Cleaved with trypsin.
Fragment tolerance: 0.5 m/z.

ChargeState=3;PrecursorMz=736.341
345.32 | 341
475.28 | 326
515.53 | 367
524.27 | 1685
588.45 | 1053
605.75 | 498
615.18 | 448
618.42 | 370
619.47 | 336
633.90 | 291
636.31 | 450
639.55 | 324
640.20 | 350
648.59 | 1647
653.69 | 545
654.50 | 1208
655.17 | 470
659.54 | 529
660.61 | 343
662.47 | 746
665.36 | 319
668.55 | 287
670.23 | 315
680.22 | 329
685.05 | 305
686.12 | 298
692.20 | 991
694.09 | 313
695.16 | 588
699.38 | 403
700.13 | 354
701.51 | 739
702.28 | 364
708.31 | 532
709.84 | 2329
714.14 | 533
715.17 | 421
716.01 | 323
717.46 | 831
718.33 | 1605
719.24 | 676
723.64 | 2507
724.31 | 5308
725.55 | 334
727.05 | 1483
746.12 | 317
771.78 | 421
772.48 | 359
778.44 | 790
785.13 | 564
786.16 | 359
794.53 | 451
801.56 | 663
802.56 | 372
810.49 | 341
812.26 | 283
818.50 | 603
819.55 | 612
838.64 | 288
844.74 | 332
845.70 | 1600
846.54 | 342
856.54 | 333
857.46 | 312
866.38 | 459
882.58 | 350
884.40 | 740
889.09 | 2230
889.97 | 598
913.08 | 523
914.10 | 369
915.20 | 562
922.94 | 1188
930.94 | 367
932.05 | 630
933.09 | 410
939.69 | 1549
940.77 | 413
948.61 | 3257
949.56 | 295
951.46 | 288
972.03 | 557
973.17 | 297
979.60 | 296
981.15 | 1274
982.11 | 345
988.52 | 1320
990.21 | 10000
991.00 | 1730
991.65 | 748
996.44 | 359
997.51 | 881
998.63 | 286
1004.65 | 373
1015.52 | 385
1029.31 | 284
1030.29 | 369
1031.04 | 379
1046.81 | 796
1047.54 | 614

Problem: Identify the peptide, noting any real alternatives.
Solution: VNDFC(+57.02)TFLYNSEEGSVLGR
P(correct): 0.99

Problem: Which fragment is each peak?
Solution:
y3	345.32
y10(2+)	524.27
y6	588.45
b5	636.31
y7	717.46
y13-H2O(2+)	727.05
b7	884.40
b16-H2O(2+)	922.94
b17(2+) or y17-H2O(2+)	988.52
b8 or y17(2+)	997.51
y10	1047.54

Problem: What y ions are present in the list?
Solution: y3, y6, y7 and y10.